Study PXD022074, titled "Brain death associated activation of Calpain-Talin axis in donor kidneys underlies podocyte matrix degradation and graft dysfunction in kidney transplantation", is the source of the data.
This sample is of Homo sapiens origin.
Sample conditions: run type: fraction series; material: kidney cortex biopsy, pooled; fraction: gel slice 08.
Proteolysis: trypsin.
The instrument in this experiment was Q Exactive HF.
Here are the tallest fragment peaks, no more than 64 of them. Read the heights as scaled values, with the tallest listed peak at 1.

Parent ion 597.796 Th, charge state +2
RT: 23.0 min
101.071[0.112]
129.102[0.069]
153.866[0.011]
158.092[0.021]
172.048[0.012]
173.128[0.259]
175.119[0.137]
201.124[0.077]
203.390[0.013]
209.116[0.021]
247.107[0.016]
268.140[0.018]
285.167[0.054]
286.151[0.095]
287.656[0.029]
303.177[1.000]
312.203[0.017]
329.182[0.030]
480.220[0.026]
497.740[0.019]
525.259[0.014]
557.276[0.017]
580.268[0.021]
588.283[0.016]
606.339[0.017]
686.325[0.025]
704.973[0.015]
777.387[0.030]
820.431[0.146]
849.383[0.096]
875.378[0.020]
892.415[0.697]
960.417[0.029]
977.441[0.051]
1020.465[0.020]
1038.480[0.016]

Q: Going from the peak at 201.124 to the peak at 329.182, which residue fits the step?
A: Difference 128.058, in line with glutamine (Q) (residue mass 128.059).

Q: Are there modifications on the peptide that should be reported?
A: Nope.

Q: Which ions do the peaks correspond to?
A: y2 (303.177), b7 (892.415), a2 (173.128), y1 (175.119), immonium Q (101.071), y6-NH3 (849.383), y2-NH3 (286.151), b2 (201.124), y2-H2O (285.167), y7-NH3 (977.441), b3 (329.182), b6 (777.387), y4^2 (287.656), y5-NH3 (686.325), y1-NH3 (158.092), b8 (1020.465), y7^2 (497.740), y4-NH3 (557.276)

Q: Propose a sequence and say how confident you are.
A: SLQYERDQR
P(correct): 0.99

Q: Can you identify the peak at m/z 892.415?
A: It is b7 at m/z 892.415: the first 7 residues (SLQYERD), charge 1+.

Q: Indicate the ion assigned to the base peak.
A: The signal at m/z 303.177 corresponds to y2, namely the last 2 residues (QR), charge 1+.

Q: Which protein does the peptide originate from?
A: Oxysterol-binding protein 1 (OSBP, P22059), residues 293 to 301.

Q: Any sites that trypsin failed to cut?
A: 1; cleavage was missed after R6.